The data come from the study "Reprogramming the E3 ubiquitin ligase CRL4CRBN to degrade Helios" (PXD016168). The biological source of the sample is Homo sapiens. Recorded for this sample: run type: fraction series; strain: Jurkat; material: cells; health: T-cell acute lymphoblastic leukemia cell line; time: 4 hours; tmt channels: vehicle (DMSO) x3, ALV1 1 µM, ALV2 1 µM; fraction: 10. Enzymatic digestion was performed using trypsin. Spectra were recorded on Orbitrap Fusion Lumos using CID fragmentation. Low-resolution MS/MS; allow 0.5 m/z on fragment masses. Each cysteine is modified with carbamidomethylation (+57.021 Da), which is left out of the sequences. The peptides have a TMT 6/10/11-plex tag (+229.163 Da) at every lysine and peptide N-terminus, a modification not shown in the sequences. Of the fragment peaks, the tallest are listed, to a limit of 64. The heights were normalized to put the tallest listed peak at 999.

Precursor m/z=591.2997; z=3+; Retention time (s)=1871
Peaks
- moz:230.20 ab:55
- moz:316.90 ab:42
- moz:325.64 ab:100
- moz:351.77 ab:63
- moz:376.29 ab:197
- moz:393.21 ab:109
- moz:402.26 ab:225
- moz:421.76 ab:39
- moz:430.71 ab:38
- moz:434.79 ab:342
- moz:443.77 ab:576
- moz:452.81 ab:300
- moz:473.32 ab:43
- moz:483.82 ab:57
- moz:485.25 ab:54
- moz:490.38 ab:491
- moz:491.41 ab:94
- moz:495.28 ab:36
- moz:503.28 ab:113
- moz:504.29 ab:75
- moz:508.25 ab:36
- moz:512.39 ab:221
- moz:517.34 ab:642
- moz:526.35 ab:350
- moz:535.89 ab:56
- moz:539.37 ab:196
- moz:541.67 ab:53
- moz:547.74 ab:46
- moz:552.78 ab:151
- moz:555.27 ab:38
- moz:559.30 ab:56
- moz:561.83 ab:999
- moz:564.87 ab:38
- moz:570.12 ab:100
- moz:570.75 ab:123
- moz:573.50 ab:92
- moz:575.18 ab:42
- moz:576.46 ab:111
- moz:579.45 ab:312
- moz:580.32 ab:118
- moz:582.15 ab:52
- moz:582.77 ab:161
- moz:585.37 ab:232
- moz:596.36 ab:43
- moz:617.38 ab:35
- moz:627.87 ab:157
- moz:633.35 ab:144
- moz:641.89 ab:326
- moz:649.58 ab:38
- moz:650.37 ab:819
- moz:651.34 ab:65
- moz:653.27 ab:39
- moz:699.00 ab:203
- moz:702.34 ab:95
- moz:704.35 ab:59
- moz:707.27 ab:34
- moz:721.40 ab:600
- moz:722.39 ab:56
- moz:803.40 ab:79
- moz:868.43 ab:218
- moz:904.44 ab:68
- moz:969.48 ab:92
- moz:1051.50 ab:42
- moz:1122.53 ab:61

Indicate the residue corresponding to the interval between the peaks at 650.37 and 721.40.
Difference 71.03, in line with alanine (A) (residue mass 71.04).

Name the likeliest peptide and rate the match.
DGHYTTFACNK
ID confidence: near certain

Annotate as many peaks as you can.
376.29: y1, 490.38: y2, 650.37: y3, 325.64: y3^2+, 721.40: y4, 868.43: y5, 434.79: y5^2+, 969.48: y6, 485.25: y6^2+, 535.89: y7^2+, 617.38: y8^2+, 402.26: b2, 539.37: b3, 702.34: b4, 351.77: b4^2+, 803.40: b5, 904.44: b6, 452.81: b6^2+, 1051.50: b7, 526.35: b7^2+, 1122.53: b8, 561.83: b8^2+, 641.89: b9^2+, 699.00: b10^2+, 473.32: y2-NH3, 704.35: y4-NH3, 393.21: b5-H2O^2+, 443.77: b6-H2O^2+, 517.34: b7-H2O^2+, 552.78: b8-H2O^2+, 585.37: parent-H2O^3+, 491.41: y2 isotope, 651.34: y3 isotope, 722.39: y4 isotope